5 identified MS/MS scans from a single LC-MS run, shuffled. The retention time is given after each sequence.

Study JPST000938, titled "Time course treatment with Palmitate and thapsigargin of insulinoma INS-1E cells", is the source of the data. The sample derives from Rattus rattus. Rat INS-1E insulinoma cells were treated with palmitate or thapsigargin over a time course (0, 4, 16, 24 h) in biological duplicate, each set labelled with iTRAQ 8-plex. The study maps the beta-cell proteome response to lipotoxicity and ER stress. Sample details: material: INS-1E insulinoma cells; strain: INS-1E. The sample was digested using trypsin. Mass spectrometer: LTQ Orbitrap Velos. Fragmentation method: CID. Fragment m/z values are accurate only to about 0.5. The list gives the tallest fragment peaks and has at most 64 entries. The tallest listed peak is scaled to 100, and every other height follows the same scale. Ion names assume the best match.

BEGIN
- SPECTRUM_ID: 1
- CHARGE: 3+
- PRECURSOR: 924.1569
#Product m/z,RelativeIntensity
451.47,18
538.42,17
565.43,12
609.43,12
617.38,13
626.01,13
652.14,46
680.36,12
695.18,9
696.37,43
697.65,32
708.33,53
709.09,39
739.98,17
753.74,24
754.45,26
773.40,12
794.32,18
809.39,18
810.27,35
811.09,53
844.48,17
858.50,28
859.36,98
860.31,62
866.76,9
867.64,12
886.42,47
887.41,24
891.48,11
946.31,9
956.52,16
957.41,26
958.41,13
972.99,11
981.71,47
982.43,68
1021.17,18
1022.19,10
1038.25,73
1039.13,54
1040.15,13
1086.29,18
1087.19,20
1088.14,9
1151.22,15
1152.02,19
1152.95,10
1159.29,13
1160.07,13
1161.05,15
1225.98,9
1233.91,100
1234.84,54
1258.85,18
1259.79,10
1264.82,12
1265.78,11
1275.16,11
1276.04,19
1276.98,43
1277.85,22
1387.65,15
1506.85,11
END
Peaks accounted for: {"y2": 565.43, "y3": 680.36, "y4": 794.32, "y6": 1038.25, "b4": 773.40, "b5": 886.42, "b6": 957.41, "b9²⁺": 697.65, "b10": 1506.85, "b10²⁺": 753.74, "b11²⁺": 810.27, "b12²⁺": 866.76, "b5 isotope": 887.41, "b6 isotope": 958.41, "y6 isotope": 1039.13}
Likeliest peptide: [+304.2054]-QVQLLAEM[+15.9949]C[+57.0215]ILIDENDNK[+304.2054]
Probability correct: 99%
tR = 55.2 min

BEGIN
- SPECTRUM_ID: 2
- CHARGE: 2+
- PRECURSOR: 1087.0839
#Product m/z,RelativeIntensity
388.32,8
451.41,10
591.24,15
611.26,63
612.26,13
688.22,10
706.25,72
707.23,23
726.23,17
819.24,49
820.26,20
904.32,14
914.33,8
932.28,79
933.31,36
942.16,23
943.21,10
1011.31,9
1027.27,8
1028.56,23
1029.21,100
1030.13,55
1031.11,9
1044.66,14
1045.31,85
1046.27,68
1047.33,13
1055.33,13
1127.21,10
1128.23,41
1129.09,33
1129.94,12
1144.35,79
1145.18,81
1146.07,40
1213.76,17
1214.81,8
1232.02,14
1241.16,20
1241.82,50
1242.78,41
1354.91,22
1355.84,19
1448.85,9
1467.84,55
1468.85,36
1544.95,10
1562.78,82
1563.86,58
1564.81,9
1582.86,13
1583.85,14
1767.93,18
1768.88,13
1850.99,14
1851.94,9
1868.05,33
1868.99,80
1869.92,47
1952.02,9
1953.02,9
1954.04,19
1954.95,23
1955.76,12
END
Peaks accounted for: {"y1": 451.41, "y2": 611.26, "y3": 726.23, "y5": 942.16, "y6": 1029.21, "y7": 1128.23, "y8": 1241.82, "y10": 1467.84, "y11": 1582.86, "y13": 1767.93, "b3": 591.24, "b4": 706.25, "b5": 819.24, "b6": 932.28, "b7": 1045.31, "b8": 1144.35, "b12": 1562.78, "y6-H2O": 1011.31, "b4-H2O": 688.22, "b6-H2O": 914.33, "b7-NH3": 1028.56, "a6": 904.32, "y2 isotope": 612.26, "b4 isotope": 707.23, "b5 isotope": 820.26, "b6 isotope": 933.31, "y5 isotope": 943.21, "y6 isotope": 1030.13, "b7 isotope": 1046.27, "y7 isotope": 1129.09, "y8 isotope": 1242.78, "y10 isotope": 1468.85, "b12 isotope": 1563.86, "y11 isotope": 1583.85, "y13 isotope": 1768.88}
Likeliest peptide: [+304.2054]-TGQDLLLVSSEDC[+57.0215]K[+304.2054]
Probability correct: 99%
tR = 47.3 min

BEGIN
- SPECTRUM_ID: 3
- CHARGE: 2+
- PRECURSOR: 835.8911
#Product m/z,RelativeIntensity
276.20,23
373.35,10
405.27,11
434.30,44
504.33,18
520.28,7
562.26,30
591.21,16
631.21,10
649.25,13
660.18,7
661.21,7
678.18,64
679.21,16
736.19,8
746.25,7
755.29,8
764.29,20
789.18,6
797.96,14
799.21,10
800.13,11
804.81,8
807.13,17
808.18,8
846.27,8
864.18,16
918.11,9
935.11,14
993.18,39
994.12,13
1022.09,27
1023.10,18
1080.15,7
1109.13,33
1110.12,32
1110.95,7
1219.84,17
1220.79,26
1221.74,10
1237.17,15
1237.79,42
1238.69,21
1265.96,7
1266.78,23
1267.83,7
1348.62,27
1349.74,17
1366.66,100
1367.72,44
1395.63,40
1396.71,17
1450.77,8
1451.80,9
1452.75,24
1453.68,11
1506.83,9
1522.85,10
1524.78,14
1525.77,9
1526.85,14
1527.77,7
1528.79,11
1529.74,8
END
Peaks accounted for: {"y2": 276.20, "y3": 405.27, "y5": 591.21, "y6": 678.18, "y7": 807.13, "y8": 935.11, "y10": 1109.13, "y11": 1237.79, "b1": 434.30, "b2": 562.26, "b3": 649.25, "b4": 736.19, "b5": 864.18, "b6": 993.18, "b10": 1395.63, "y6-H2O": 660.18, "y7-H2O": 789.18, "b3-H2O": 631.21, "b5-H2O": 846.27, "y6 isotope": 679.21, "y7 isotope": 808.18, "b6 isotope": 994.12, "y11 isotope": 1238.69, "b10 isotope": 1396.71}
Likeliest peptide: [+304.2054]-EQSSQESGEETR
Probability correct: 99%
tR = 13.0 min

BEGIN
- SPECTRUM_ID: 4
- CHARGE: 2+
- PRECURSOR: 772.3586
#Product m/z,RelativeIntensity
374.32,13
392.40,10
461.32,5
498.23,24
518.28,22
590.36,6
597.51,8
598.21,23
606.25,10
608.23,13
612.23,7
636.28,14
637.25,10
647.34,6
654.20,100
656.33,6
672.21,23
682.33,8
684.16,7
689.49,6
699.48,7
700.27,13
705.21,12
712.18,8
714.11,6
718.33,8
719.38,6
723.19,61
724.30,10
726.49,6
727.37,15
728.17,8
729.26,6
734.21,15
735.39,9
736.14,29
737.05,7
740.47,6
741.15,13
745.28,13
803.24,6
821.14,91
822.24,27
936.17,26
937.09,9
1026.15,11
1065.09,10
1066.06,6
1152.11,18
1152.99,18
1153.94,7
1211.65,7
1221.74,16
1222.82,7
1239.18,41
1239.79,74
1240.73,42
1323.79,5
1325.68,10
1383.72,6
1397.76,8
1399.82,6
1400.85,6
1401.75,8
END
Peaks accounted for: {"y5": 518.28, "y6": 647.34, "y7": 734.21, "y8": 821.14, "y9": 936.17, "y10": 1065.09, "y11": 1152.11, "b3": 608.23, "b4": 723.19, "b7": 1026.15, "y8-H2O": 803.24, "b2-H2O": 461.32, "b3-H2O": 590.36, "b4-H2O": 705.21, "b4 isotope": 724.30, "y8 isotope": 822.24, "y9 isotope": 937.09, "y10 isotope": 1066.06}
Likeliest peptide: [+304.2054]-SSEDSSENAASR
Probability correct: 99%
tR = 12.6 min

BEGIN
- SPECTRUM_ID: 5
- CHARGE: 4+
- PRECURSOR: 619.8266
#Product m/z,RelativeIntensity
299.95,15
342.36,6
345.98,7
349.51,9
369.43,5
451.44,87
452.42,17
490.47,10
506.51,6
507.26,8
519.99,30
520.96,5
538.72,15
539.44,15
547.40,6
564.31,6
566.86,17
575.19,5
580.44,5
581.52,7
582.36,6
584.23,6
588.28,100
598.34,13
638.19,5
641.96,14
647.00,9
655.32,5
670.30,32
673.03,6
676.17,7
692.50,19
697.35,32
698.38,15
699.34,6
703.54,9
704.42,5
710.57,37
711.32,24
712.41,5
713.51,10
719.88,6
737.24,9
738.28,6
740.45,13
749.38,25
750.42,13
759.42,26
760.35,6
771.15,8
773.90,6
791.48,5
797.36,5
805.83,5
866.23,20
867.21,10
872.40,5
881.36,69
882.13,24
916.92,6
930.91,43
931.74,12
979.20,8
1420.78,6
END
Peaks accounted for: {"y1": 451.44, "y2": 598.34, "y2²⁺": 299.95, "y3": 697.35, "y3²⁺": 349.51, "y6²⁺": 519.99, "y7²⁺": 584.23, "y8²⁺": 641.96, "y9²⁺": 692.50, "y10²⁺": 749.38, "y11²⁺": 805.83, "b3": 638.19, "b4": 737.24, "b5": 866.23, "b6²⁺": 490.47, "b9²⁺": 655.32, "b10²⁺": 719.88, "y2-H2O": 580.44, "y10-H2O²⁺": 740.45, "b11-H2O²⁺": 759.42, "b13-H2O²⁺": 881.36, "b14-H2O²⁺": 930.91, "y1 isotope": 452.42, "y3 isotope": 698.38, "b5 isotope": 867.21}
Likeliest peptide: [+304.2054]-FEGVELNTDEPPM[+15.9949]VFK[+304.2054]
Probability correct: 99%
tR = 54.0 min